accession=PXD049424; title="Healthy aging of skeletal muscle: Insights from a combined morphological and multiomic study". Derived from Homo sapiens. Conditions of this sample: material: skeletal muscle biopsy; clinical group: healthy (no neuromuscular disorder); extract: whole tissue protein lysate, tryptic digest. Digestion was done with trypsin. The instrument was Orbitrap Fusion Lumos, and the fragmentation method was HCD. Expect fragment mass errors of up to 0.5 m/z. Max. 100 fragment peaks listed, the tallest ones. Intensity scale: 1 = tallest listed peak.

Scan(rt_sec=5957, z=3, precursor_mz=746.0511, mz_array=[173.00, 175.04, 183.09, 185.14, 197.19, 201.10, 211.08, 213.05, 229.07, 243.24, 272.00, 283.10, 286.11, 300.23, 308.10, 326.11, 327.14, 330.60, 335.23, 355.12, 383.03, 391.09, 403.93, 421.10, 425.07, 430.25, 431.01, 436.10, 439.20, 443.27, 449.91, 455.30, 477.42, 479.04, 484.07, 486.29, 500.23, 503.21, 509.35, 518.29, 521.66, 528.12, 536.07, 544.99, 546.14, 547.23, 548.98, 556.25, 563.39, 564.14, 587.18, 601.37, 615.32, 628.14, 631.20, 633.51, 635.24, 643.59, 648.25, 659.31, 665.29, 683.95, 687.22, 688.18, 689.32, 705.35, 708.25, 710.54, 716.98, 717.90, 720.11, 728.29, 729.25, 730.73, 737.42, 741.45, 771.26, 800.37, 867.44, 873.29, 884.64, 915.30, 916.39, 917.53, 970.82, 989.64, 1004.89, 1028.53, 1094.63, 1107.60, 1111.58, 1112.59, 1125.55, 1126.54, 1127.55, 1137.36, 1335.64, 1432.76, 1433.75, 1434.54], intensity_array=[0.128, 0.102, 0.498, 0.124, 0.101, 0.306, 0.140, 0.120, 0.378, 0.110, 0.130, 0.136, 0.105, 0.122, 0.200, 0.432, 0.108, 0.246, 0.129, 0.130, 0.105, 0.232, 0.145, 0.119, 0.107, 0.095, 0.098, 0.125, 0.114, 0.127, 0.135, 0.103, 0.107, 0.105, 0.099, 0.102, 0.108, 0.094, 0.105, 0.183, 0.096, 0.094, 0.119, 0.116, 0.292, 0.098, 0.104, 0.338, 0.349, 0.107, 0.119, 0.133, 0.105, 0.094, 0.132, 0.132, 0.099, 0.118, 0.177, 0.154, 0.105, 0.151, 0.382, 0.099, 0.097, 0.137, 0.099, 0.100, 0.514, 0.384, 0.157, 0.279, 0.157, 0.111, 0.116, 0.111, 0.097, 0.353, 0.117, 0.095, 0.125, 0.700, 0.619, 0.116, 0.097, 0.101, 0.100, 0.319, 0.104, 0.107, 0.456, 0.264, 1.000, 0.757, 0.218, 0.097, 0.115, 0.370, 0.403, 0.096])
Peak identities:
| m/z | ion |
|---|---|
| 175.04 | y1 +R |
| 425.07 | y3 +CF |
| 556.25 | y4 +M |
| 687.22 | y5 +M |
| 800.37 | y6 +L |
| 915.30 | y7 +D |
| 1028.53 | y8 +L |
| 1125.55 | y9 +P |
| 563.39 | y9++ |
| 1335.64 | y11 +PI |
| 1432.76 | y12 +P |
| 716.98 | y12++ |
| 229.07 | b2 +LD |
| 286.11 | b3 +G |
| 500.23 | b9++ |
| 1111.58 | b10 +I |
| 211.08 | b2-H2O |
| 201.10 | a2 |
| 659.31 | b6-NH3 or y11-H2O++ |
| 688.18 | y5 isotope |
| 1112.59 | b10 isotope |
| 1126.54 | y9 isotope |
| 1433.75 | y12 isotope |
Assignment: LDGNYLKPPIPLDLMMCFR
Match confidence: firm, 99%
Next best: none
Monoisotopic mass: 2235.1254 Da
Mass error: +2.7 ppm
Matched intensity: 41%
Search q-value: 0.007
Taxon: Homo sapiens